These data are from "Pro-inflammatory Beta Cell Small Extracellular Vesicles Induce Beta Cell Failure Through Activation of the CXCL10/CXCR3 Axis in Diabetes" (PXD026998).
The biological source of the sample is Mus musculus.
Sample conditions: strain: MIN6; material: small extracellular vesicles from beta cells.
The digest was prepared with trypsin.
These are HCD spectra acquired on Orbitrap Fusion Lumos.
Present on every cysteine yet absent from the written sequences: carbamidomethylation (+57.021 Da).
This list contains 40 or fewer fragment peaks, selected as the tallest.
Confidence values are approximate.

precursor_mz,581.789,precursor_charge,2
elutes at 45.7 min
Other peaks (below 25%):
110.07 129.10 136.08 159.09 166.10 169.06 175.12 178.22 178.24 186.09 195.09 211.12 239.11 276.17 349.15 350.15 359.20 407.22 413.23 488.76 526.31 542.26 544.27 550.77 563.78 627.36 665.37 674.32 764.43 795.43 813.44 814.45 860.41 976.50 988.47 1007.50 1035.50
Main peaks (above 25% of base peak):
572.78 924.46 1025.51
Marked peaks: 175.12 y1 +R, 665.37 y5, 764.43 y6 +V, 924.46 y7 +C, 1025.51 y8 +T, 239.11 b2 +HT, 1007.50 y8-H2O, 211.12 a2, 572.78 precursor-H2O 2+, 110.07 immonium H
Likeliest peptide: HTCVTFLER
Assignment confidence: 75%
Could also be: HTCVTFIER (20%)
Mass alone cannot separate the I and L versions.
Neutral mass: 1161.563 Da